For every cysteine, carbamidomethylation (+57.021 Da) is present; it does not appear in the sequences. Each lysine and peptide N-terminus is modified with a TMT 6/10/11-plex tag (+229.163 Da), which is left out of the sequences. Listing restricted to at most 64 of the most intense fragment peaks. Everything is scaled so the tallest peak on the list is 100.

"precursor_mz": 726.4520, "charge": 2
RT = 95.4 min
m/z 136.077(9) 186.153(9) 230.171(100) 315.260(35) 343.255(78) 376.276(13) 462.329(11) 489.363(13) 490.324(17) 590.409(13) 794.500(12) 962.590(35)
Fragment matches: y_1 376.28; y_2 489.36; y_3 590.41; y_5 794.50; y_7 962.59; b_1 343.26; b_2 490.32; a_1 315.26; a_2 462.33; cleaved tag 230.17
Proposed peptide: LFPAGFTLK
Estimated probability: 99%
Modified residues: only the fixed ones | Molecular formula: C66[13C]8H116N12[15N]2O15 | Monoisotopic mass: 1450.8954 Da | Mass error: -4.1 ppm | Bonds covered: 6 of 8 | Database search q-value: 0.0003 | Taxon: Danio rerio | Observed mass: 1450.889 Da | Stretches of unproven order: P3-A4, G5-F6

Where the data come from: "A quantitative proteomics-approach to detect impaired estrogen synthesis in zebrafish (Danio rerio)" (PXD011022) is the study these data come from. Organism: Danio rerio. Sample details: material: testis; time: 21 days exposure. The proteins had been digested by trypsin. The instrument in this experiment was Q Exactive.